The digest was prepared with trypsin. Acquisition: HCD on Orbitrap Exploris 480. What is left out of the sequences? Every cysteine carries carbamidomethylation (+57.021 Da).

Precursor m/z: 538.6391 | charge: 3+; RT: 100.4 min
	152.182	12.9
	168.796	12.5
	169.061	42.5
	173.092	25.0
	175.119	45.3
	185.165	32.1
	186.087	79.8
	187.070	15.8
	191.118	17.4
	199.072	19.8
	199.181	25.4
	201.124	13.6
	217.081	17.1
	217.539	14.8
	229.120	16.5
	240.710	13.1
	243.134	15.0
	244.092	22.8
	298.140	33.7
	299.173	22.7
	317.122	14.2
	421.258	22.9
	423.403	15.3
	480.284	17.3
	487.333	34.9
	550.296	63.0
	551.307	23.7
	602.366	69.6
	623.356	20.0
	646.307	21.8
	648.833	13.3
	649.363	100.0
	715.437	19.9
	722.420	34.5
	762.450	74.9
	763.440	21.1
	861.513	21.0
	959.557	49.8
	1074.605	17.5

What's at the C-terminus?
That is lysine (K).

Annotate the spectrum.
487.333 = y4, 602.366 = y5 +N(deam), 715.437 = y6 +L, 959.557 = y8 +PF, 480.284 = y8^2, 1074.605 = y9 +D, 186.087 = b2 +GQ, 299.173 = b3 +L, 649.363 = y11-H2O^2, 169.061 = b2-NH3

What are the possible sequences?
GQLLQDPFLN(deam)ALRK - firm, 99%

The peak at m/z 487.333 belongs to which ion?
You are looking at y4 at m/z 487.333, which corresponds to the last 4 residues (ALRK), charge 1+.

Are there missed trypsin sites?
Yes: after R13 (1 in all).